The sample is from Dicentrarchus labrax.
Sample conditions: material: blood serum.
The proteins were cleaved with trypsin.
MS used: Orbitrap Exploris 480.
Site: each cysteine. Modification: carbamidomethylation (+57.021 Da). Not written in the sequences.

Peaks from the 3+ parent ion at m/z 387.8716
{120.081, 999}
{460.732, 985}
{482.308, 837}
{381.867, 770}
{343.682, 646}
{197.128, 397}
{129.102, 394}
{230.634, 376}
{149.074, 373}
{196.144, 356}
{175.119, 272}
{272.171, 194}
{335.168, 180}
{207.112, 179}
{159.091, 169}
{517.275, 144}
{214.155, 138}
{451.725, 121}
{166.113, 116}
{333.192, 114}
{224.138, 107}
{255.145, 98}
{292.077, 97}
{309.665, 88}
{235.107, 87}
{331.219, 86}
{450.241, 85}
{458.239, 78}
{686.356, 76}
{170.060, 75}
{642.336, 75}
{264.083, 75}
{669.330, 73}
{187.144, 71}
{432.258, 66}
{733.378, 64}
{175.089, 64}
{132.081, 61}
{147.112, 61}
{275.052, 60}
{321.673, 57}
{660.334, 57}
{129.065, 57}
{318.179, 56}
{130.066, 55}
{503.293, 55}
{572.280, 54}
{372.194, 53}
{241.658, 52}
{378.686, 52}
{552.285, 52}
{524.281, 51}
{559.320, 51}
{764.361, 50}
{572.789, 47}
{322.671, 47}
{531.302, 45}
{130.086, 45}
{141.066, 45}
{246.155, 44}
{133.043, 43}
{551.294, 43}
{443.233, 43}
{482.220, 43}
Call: QLFSPEERR (0.99)
Mods: none; Elemental formula: C50H80N16O16; Error: -0.7 ppm; Backbone bonds with an ion: 6 of 8; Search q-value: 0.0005; Source protein: Serpin domain-containing protein (serpinf2a, A0A8C4DNB5); Position in protein: 61-69; Stretches of unproven order: F3-S4, P5-E6
Identified fragments:
{120.081, 999} imm. F
{460.732, 985} y7++
{482.308, 837} unknown
{381.867, 770} prec-H2O+++
{343.682, 646} y5++
{197.128, 397} unknown
{129.102, 394} unknown
{230.634, 376} y3++
{149.074, 373} unknown
{196.144, 356} unknown
{175.119, 272} y1+
{272.171, 194} unknown
{335.168, 180} y5-NH3++
{207.112, 179} internal FS-CO
{159.091, 169} unknown
{517.275, 144} y8++
{214.155, 138} a2+
{451.725, 121} y7-H2O++
{166.113, 116} y2++
{333.192, 114} unknown
{224.138, 107} b2-H2O+
{255.145, 98} unknown
{292.077, 97} unknown
{309.665, 88} unknown
{235.107, 87} internal FS
{331.219, 86} y2+
{450.241, 85} unknown
{458.239, 78} b4-H2O+
{686.356, 76} y5+
{170.060, 75} unknown
{642.336, 75} unknown
{264.083, 75} unknown
{669.330, 73} y5-NH3+
{187.144, 71} unknown
{432.258, 66} unknown
{733.378, 64} unknown
{175.089, 64} unknown
{132.081, 61} unknown
{147.112, 61} unknown
{275.052, 60} unknown
{321.673, 57} unknown
{660.334, 57} unknown
{129.065, 57} unknown
{318.179, 56} unknown
{130.066, 55} unknown
{503.293, 55} unknown
{572.280, 54} y4-NH3+
{372.194, 53} b3-NH3+
{241.658, 52} unknown
{378.686, 52} y6-NH3++
{552.285, 52} unknown
{524.281, 51} unknown
{559.320, 51} unknown
{764.361, 50} unknown
{572.789, 47} unknown
{322.671, 47} unknown
{531.302, 45} unknown
{130.086, 45} unknown
{141.066, 45} unknown
{246.155, 44} unknown
{133.043, 43} unknown
{551.294, 43} unknown
{443.233, 43} y3-NH3+
{482.220, 43} unknown